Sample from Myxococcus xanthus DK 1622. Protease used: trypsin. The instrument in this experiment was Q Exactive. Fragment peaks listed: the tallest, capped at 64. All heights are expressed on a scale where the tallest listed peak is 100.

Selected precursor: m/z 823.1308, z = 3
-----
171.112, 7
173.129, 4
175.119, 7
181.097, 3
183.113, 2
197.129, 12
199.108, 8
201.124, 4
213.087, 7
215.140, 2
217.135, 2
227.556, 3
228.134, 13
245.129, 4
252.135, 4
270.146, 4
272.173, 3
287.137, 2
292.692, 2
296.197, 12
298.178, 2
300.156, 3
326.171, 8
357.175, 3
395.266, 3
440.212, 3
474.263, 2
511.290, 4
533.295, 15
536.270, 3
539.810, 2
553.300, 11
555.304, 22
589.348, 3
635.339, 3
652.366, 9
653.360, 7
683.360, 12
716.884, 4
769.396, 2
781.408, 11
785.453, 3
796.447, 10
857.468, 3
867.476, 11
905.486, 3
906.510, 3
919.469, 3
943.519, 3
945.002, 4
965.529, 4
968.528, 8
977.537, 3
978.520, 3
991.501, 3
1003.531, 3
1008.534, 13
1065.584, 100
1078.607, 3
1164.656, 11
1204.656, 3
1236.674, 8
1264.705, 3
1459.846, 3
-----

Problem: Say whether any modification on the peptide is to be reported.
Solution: The answer is no.

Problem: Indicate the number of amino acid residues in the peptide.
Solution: 23 amino acid residues.

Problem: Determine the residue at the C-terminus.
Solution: Residue: arginine (R).

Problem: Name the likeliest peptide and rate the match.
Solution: {"LNPDIVLDGAPVVVPTALQPWPR": "very strong"}

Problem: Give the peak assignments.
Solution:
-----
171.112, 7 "PT-CO internal"
173.129, 4 "?"
175.119, 7 "y1"
181.097, 3 "PT-H2O internal"
183.113, 2 "?"
197.129, 12 "PV internal"
199.108, 8 "PT internal"
201.124, 4 "?"
213.087, 7 "PD internal"
215.140, 2 "?"
217.135, 2 "?"
227.556, 3 "?"
228.134, 13 "b2"
245.129, 4 "?"
252.135, 4 "PTA-H2O internal"
270.146, 4 "PTA internal"
272.173, 3 "y2"
287.137, 2 "?"
292.692, 2 "?"
296.197, 12 "PVV internal"
298.178, 2 "VPT internal"
300.156, 3 "?"
326.171, 8 "PDI internal"
357.175, 3 "LDGA internal"
395.266, 3 "PVVV internal"
440.212, 3 "b4"
474.263, 2 "?"
511.290, 4 "PTALQ internal"
533.295, 15 "y9++"
536.270, 3 "b5-NH3"
539.810, 2 "?"
553.300, 11 "b5"
555.304, 22 "y4"
589.348, 3 "?"
635.339, 3 "b6-NH3"
652.366, 9 "b6"
653.360, 7 "?"
683.360, 12 "y5"
716.884, 4 "?"
769.396, 2 "?"
781.408, 11 "?"
785.453, 3 "y15-H2O++"
796.447, 10 "y6"
857.468, 3 "?"
867.476, 11 "y7"
905.486, 3 "?"
906.510, 3 "?"
919.469, 3 "?"
943.519, 3 "?"
945.002, 4 "?"
965.529, 4 "?"
968.528, 8 "y8"
977.537, 3 "?"
978.520, 3 "?"
991.501, 3 "b10-NH3"
1003.531, 3 "?"
1008.534, 13 "b10"
1065.584, 100 "y9"
1078.607, 3 "?"
1164.656, 11 "y10"
1204.656, 3 "b12"
1236.674, 8 "?"
1264.705, 3 "?"
1459.846, 3 "y13"
-----

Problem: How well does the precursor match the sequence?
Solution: m/z calculated: 823.1284. Resulting error: +2.9 ppm.